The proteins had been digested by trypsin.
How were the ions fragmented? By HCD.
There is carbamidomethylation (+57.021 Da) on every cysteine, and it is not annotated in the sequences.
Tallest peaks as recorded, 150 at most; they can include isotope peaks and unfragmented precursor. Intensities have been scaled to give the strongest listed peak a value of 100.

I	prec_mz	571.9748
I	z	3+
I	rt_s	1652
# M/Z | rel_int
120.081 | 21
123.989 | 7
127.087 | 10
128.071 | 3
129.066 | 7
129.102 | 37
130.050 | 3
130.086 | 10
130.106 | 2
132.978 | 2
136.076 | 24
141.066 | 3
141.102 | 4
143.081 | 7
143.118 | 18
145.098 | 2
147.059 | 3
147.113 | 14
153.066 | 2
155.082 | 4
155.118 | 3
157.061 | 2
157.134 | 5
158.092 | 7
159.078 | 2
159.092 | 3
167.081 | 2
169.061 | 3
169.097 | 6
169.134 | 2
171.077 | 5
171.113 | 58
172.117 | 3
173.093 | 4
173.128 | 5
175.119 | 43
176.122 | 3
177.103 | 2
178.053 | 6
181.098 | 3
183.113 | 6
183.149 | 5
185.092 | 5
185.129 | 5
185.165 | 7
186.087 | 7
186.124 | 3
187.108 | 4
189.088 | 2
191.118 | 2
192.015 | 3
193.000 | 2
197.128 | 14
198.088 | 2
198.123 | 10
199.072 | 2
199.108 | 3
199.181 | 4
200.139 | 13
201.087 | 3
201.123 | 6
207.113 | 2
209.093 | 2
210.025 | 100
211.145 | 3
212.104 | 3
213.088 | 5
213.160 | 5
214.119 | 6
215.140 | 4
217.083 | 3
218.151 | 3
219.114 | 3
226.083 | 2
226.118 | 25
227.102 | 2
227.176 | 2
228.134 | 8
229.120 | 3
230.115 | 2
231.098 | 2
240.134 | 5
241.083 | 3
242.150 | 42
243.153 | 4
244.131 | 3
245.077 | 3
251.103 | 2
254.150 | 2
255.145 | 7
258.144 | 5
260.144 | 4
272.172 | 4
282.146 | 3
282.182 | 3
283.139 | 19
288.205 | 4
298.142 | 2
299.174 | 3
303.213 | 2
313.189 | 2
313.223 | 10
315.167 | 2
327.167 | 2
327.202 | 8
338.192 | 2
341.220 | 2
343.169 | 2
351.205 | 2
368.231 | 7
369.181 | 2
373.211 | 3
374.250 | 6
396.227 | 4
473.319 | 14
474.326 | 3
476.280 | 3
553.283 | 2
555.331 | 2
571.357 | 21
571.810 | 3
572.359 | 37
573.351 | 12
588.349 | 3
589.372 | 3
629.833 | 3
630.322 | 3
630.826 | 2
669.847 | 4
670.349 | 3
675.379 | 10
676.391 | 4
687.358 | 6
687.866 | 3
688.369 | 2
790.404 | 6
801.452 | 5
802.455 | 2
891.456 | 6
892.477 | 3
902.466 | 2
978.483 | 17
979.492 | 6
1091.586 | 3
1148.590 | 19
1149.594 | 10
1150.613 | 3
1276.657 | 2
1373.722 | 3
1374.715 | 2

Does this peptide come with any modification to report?
No reportable modification.

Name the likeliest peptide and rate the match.
1) IGAVPQGLSTDSDVAKR | 0.99

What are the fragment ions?
a2+ = 143.12; y1-NH3+ = 158.09; b2+ = 171.11; b2+ M+1 = 172.12; y1+ = 175.12; y1+ M+1 = 176.12; int GAV = 228.13; int GLS-H2O = 240.13; b3+ = 242.15; b3+ M+1 = 243.15; int GLS = 258.14; int PQG = 283.14; y2+ = 303.21; a4+ = 313.22; y6++ = 338.19; b4+ = 341.22; y3+ = 374.25; y4+ = 473.32; y4+ M+1 = 474.33; y5+ = 588.35; y6+ = 675.38; y13++ = 687.36; y13++ M+1 = 687.87; y13++ M+2 = 688.37; y7+ = 790.40; y8+ = 891.46; y9+ = 978.48; y9+ M+1 = 979.49; y11+ = 1148.59; y11+ M+1 = 1149.59; y12+ = 1276.66